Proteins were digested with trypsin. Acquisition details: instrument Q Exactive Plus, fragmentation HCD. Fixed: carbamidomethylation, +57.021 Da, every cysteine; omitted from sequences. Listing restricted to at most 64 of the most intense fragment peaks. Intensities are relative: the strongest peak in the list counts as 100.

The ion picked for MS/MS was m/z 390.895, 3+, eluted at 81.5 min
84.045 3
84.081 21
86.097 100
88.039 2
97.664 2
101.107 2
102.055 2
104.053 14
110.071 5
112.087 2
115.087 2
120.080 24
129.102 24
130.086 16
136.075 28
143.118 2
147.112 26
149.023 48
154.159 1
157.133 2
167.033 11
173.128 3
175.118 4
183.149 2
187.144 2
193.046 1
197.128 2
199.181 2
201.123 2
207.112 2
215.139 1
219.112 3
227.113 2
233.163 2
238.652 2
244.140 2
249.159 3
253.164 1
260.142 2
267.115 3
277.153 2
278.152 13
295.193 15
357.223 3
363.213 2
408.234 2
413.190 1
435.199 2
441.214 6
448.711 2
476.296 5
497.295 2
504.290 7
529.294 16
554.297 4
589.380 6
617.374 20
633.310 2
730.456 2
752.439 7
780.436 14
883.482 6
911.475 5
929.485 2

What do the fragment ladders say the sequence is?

The 3+ precursor at m/z 390.895 corresponds to a neutral mass of 1169.663 Da.

Series: y; read from: C-terminus; start: water plus a proton (19.018):
y1 147.112: +128.094 = K
y2 278.152: +131.040 = M
y3 441.214: +163.062 = Y
y4 554.297: +113.083 = L/I
What is left from the last y ion to MH+: 616.37 = an unassigned stretch

b ladder as read from the N-terminus, with a proton (1.007) as the base:
b2 201.123: +200.116 = perhaps L/I + S, or T + V (order unknown)
b3 357.223: +156.100 = R
b4 504.290: +147.067 = F
b5 617.374: +113.084 = L/I
b6 730.456: +113.082 = L/I
The whole peptide (MH+ - H2O) lies 422.20 above the last b ion, matching an unassigned stretch

These singly charged ions give only part of the sequence: <200.116>RFLLYMK. Mass does not tell L from I, so L stands for either.

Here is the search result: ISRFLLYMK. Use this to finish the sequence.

200.116 = IS (calculated 200.116)
Whole peptide: calculated 1169.663 Da, measured 1169.663.

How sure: 0.99
Peak identities: Imm-K-NH3 84.081, Imm-L/I 86.097, Imm-K 101.107, Imm-M 104.053, Imm-R-NH3 112.087, Imm-F 120.080, y1-H2O 129.102, y1-NH3 130.086, Imm-Y 136.075, y1 147.112, a2 173.128, b2 201.123, int. SR 244.140, int. LY-CO 249.159, y2-H2O 260.142, int. LY 277.153, y2 278.152, b3 357.223, y3 441.214, a4 476.296, b4 504.290, y8++ 529.294, y4 554.297, a5 589.380, b5 617.374, b6 730.456